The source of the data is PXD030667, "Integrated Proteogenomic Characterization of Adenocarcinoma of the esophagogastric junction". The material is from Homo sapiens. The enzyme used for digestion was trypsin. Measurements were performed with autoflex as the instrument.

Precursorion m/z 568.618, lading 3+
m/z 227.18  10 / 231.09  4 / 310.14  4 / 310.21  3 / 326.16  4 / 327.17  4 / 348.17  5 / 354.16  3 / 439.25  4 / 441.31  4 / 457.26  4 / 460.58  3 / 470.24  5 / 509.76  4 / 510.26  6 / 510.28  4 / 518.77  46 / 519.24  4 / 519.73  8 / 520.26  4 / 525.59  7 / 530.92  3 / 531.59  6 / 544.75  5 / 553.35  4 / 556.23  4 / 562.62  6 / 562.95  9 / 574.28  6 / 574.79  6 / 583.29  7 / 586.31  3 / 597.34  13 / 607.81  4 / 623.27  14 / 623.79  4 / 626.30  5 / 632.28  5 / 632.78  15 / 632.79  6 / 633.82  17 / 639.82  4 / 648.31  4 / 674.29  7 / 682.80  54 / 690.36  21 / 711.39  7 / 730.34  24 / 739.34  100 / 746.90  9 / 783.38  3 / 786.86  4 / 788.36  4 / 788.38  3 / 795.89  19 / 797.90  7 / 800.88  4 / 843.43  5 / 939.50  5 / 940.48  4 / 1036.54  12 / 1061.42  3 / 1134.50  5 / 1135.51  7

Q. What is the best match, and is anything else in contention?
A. ILLTEPPMNPT(ph)KNR
Estimated confidence: 99%

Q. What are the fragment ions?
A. b(2) 227.18 | y(5)²⁺ 348.17 | b(4) 441.31 | y(8)-H3PO4²⁺ 470.24 | y(9)-H3PO4²⁺ 518.77 | y(8)²⁺ 519.24 | precursor-H2O³⁺ 562.62 | precursor-NH3³⁺ 562.95 | y(10)-H3PO4²⁺ 583.29 | y(5)-H3PO4 597.34 | y(10)-H2O²⁺ 623.27 | y(10)²⁺ 632.28 | y(11)-H3PO4²⁺ 633.82 | y(11)-NH3²⁺ 674.29 | y(11)²⁺ 682.80 | y(12)-H3PO4²⁺ 690.36 | y(6)-H3PO4 711.39 | y(12)-H2O²⁺ 730.34 | y(12)²⁺ 739.34 | y(13)-H3PO4²⁺ 746.90 | y(13)²⁺ 795.89 | y(9)-H3PO4 1036.54 | y(9) 1134.50 | y(9) isotope 1135.51